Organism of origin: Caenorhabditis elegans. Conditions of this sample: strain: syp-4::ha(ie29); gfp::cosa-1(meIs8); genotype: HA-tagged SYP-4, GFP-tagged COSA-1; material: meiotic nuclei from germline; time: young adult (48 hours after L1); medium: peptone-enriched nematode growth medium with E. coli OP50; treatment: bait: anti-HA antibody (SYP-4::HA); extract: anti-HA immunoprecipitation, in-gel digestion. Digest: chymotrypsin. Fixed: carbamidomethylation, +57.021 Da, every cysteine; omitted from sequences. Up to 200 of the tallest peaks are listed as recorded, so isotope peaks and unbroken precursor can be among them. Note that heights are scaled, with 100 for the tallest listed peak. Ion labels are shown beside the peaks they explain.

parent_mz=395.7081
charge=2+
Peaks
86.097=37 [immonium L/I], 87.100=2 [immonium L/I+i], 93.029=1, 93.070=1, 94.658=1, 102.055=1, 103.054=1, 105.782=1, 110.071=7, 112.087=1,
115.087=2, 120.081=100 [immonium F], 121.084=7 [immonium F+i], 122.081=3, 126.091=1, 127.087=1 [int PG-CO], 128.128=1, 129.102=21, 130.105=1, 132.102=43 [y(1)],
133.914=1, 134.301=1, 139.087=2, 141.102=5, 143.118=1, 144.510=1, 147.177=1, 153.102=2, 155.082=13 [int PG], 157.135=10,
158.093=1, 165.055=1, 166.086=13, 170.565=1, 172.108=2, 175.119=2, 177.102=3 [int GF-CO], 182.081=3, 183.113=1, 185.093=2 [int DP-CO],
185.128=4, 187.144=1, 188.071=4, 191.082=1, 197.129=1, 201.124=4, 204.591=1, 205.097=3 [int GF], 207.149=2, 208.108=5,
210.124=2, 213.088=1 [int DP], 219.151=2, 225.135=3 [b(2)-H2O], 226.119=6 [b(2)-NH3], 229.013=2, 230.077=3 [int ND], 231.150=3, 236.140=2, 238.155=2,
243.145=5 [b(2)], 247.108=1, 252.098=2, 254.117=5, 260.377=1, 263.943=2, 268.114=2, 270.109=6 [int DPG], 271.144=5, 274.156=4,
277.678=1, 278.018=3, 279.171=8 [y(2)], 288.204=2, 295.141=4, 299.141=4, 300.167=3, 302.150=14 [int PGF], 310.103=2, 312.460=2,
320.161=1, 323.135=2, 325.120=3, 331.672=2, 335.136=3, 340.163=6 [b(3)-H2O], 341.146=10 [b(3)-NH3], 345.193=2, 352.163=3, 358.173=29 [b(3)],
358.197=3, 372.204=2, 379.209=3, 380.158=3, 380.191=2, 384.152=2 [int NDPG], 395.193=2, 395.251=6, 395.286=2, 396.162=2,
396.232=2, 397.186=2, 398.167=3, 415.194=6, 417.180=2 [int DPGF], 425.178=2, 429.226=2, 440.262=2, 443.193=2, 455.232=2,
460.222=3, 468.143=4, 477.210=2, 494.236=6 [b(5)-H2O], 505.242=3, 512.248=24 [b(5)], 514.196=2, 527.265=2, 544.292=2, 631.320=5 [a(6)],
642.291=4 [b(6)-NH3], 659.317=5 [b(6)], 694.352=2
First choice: KNDPGFL (99%)
PTMs: none | Formula: C36H55N9O11 | Theoretical neutral mass: 789.4021 Da | Precursor mass error: -0.6 ppm | Matched intensity: 58% | Cleavages seen: 4 of 6 | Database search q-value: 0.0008 | Measured neutral mass: 789.402 Da | Order taken from the database: K1-N2, P4-G5